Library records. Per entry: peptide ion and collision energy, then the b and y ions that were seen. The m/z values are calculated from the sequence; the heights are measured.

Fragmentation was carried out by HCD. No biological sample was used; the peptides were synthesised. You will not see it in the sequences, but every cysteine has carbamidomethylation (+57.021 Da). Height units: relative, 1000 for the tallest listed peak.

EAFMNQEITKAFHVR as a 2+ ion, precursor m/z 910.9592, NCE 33
175.119, 625 (y1) | 201.087, 500 (b2) | 348.155, 750 (b3) | 411.246, 375 (y3) | 558.315, 500 (y4) | 629.352, 625 (y5) | 671.865, 250 (y11²⁺) | 737.385, 250 (y12²⁺)
757.447, 250 (y6) | 810.919, 250 (y13²⁺) | 858.494, 1000 (y7) | 971.578, 750 (y8) | 1100.621, 750 (y9) | 1228.680, 375 (y10) | 1342.723, 750 (y11) | 1473.763, 125 (y12)

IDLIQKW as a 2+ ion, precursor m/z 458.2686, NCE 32
205.097, 300 (y1) | 229.118, 1000 (b2) | 333.192, 790 (y2) | 342.202, 560 (b3) | 461.251, 380 (y3) | 574.335, 290 (y4) | 687.419, 330 (y5) | 802.446, 460 (y6)

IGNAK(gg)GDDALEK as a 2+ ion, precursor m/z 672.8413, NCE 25
147.113, 110 (y1) | 171.113, 40 (b2) | 276.155, 160 (y2) | 285.156, 170 (b3) | 356.193, 150 (b4) | 389.239, 70 (y3) | 460.277, 160 (y4) | 495.249, 70 (y8²⁺)
530.767, 180 (y9²⁺) | 575.304, 120 (y5) | 587.789, 500 (y10²⁺) | 598.331, 420 (b5) | 599.789, 30 (b11²⁺) | 616.299, 670 (y11²⁺) | 690.330, 60 (y6) | 747.352, 1000 (y7)
770.379, 60 (b7) | 885.406, 80 (b8) | 956.443, 60 (b9) | 989.490, 430 (y8) | 1060.527, 230 (y9) | 1069.527, 120 (b10) | 1174.570, 40 (y10) | 1198.570, 190 (b11)
1231.591, 80 (y11)

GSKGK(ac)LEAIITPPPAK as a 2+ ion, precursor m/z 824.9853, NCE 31
147.113, 60 (y1) | 315.203, 110 (y3) | 330.177, 30 (b4) | 407.227, 20 (b8²⁺) | 412.255, 320 (y4) | 500.283, 160 (b5) | 509.308, 1000 (y5) | 610.356, 140 (y6)
613.367, 140 (b6) | 723.440, 60 (y7) | 742.409, 60 (b7) | 752.958, 100 (y14²⁺) | 813.446, 80 (b8) | 836.524, 70 (y8) | 907.561, 110 (y9) | 926.531, 120 (b9)
1036.604, 150 (y10) | 1039.615, 60 (b10) | 1140.662, 160 (b11) | 1149.688, 140 (y11) | 1376.815, 120 (y13)

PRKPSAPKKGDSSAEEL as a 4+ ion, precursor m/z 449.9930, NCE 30
132.102, 680 (y1) | 254.161, 50 (b2) | 261.145, 30 (y2) | 283.674, 20 (b5²⁺) | 319.193, 230 (b6²⁺) | 367.719, 20 (b7²⁺) | 382.256, 40 (b3) | 431.767, 30 (b8²⁺)
446.249, 150 (b13³⁺) | 469.928, 720 (b14³⁺) | 512.943, 1000 (b15³⁺) | 555.957, 590 (b16³⁺) | 581.838, 70 (b11²⁺) | 625.354, 100 (b12²⁺) | 637.378, 230 (b6) | 668.870, 190 (b13²⁺)
704.389, 470 (b14²⁺) | 768.910, 470 (b15²⁺) | 772.402, 30 (y15²⁺) | 862.526, 20 (b8)

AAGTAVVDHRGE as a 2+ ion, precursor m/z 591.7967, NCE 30
301.151, 276 (b4) | 361.183, 138 (y3) | 372.188, 224 (b5) | 492.249, 224 (y9²⁺) | 498.242, 828 (y4) | 520.760, 672 (y10²⁺) | 556.278, 396 (y11²⁺) | 613.269, 535 (y5)
712.337, 1000 (y6) | 811.406, 724 (y7) | 882.443, 586 (y8) | 1040.512, 259 (y10)

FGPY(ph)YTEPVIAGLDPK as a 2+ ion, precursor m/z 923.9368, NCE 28
147.113, 30 (y1) | 205.097, 10 (b2) | 244.166, 680 (y2) | 302.150, 20 (b3) | 359.193, 60 (y3) | 472.277, 20 (y4) | 529.298, 120 (y5) | 545.180, 130 (b4)
600.335, 170 (y6) | 708.243, 110 (b5) | 713.419, 80 (y7) | 809.291, 30 (b6) | 812.488, 10 (y8) | 821.892, 1000 (y14²⁺) | 850.403, 130 (y15²⁺) | 909.540, 550 (y9)
938.333, 120 (b7) | 1038.583, 150 (y10) | 1134.454, 50 (b9) | 1139.631, 260 (y11) | 1247.538, 50 (b10) | 1302.694, 140 (y12) | 1318.576, 30 (b11) | 1488.681, 10 (b13)
1545.724, 30 (y13) | 1603.708, 60 (b14)

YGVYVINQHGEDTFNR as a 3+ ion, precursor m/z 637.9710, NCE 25
175.119, 20 (y1) | 221.092, 270 (b2) | 320.160, 190 (b3) | 483.224, 50 (b4) | 488.218, 40 (y8²⁺) | 537.278, 70 (y4) | 552.247, 20 (y9²⁺) | 582.292, 40 (b5)
609.268, 130 (y10²⁺) | 652.305, 20 (y5) | 665.810, 480 (y11²⁺) | 715.345, 540 (y12²⁺) | 796.876, 1000 (y13²⁺) | 838.369, 80 (y7) | 846.410, 150 (y14²⁺) | 874.921, 350 (y15²⁺)
975.428, 60 (y8) | 1217.529, 40 (y10) | 1330.613, 10 (y11)

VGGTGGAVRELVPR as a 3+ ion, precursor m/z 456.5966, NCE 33
157.097, 50 (b2) | 175.119, 30 (y1) | 214.119, 10 (b3) | 272.172, 40 (y2) | 371.240, 10 (y3) | 484.324, 20 (y4) | 498.801, 30 (y9²⁺) | 527.312, 120 (y10²⁺)
577.836, 50 (y11²⁺) | 597.336, 20 (b13²⁺) | 606.346, 270 (y12²⁺) | 613.367, 20 (y5) | 634.857, 1000 (y13²⁺) | 997.543, 30 (b11)